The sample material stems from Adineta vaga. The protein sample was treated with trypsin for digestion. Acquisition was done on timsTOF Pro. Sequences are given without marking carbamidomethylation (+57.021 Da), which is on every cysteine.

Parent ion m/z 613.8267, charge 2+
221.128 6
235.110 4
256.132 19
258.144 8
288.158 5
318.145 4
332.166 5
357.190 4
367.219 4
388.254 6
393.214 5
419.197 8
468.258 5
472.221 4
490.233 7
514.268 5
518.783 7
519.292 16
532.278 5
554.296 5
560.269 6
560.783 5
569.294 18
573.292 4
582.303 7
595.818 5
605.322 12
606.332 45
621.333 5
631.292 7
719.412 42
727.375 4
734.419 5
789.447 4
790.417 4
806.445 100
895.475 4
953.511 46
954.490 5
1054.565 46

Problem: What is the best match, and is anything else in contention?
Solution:
  TATFSIAM[Oxidation]LQK: 99%

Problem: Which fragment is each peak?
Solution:
806.445: y7
953.511: y8
1054.565: y9
606.332: y5
719.412: y6
256.132: b3-H2O
605.322: precursor-NH3^2
258.144: y2-NH3
419.197: internal-SIAM[Oxidation]
490.233: b5-H2O
518.783: y9-H2O^2
388.254: y3
621.333: b6
468.258: y8-H2O^2
554.296: y10-H2O^2
332.166: internal-IAM[Oxidation]
235.110: internal-FS

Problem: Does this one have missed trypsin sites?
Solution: No missed sites.

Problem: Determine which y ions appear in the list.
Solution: y3, y5, y6, y7, y8 and y9.

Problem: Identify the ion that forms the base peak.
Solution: m/z: 806.445 | Ion: y7 | Description: the last 7 residues (SIAMLQK), charge 1+

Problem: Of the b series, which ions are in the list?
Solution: b6.